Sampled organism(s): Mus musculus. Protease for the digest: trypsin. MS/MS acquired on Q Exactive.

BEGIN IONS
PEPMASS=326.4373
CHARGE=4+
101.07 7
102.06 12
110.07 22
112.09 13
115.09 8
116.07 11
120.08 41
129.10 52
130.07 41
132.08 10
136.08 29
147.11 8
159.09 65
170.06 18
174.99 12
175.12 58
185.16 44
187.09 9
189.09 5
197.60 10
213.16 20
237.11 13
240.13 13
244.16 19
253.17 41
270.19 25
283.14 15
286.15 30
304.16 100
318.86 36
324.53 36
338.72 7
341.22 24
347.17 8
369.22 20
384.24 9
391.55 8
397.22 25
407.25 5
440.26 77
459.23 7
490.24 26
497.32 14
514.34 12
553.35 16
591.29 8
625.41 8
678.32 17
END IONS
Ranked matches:
* LRVQKSTWER - high, 99%
Modifications: none; Monoisotopic mass: 1301.7204 Da; Precursor mass error: -0.2 ppm; Cleavages seen: 8 of 9; Neutral mass: 1301.720 Da
Explained peaks:
- 101.07: imm Q
- 102.06: imm E
- 112.09: imm R-NH3
- 159.09: imm W
- 175.12: y(1)
- 237.11: y(3)-NH3++
- 253.17: b(2)-NH3
- 270.19: b(2)
- 286.15: y(2)-H2O
- 304.16: y(2)
- 384.24: int. RVQ
- 397.22: y(9)+++
- 407.25: b(7)++
- 459.23: y(7)-NH3++
- 490.24: y(3)
- 497.32: b(4)
- 591.29: y(4)
- 625.41: b(5)
- 678.32: y(5)